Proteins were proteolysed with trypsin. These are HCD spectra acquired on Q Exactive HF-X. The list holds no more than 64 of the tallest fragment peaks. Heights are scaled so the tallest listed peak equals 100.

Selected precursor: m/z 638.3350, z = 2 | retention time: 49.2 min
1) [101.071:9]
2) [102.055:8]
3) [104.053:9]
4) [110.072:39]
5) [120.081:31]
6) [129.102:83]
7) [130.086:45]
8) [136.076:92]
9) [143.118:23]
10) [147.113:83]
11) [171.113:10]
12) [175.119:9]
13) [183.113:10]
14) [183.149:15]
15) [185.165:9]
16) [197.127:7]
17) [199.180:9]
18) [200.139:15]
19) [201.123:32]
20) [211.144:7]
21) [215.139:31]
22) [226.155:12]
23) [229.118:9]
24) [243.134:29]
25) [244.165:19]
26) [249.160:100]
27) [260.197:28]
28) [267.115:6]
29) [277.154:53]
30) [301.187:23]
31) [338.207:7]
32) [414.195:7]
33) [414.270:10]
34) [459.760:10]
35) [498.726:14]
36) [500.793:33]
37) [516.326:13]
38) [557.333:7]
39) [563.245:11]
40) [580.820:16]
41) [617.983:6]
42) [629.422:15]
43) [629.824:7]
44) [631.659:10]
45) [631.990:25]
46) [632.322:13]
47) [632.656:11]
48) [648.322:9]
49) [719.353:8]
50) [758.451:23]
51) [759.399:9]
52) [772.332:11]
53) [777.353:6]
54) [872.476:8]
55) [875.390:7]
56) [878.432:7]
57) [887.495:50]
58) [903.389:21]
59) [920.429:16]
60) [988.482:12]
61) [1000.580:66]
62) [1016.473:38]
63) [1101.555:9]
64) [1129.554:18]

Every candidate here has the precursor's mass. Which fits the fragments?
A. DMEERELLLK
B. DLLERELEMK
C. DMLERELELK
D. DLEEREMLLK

(D)
Totals of matched b and y ions: 6 for A, 4 for B, 5 for C and 8 for D.

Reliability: secure, 99%
Annotation:
mz,ion
147.113,y1
260.197,y2
459.760,y7²⁺
580.820,y9²⁺
229.118,b2
903.389,b7
1016.473,b8
1129.554,b9
129.102,y1-H2O
130.086,y1-NH3
201.123,a2
875.390,a7
988.482,a8
1101.555,a9
629.824,precursor-NH3²⁺
102.055,imm(E)
104.053,imm(M)